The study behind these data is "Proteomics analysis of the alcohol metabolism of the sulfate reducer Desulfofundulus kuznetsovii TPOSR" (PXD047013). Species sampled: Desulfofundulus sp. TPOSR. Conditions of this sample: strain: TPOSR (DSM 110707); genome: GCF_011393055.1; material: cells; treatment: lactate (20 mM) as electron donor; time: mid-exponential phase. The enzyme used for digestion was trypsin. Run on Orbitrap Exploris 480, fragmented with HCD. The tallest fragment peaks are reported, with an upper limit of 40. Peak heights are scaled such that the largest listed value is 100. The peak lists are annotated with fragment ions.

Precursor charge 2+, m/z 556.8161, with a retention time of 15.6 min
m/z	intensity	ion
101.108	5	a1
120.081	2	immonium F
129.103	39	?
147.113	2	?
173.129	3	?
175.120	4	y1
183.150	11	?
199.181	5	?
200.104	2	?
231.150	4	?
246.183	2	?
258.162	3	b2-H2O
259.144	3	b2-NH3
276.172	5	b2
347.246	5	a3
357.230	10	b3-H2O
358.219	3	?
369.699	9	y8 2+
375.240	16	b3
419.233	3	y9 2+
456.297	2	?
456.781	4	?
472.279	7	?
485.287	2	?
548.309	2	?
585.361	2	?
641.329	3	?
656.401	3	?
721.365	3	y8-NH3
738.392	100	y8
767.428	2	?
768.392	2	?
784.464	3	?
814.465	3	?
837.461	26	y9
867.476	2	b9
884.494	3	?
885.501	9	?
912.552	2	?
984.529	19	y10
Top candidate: KFVPAD[Dehydrated]GGLAR (confidence 0.80)
Precursor neutral mass: 1111.618 Da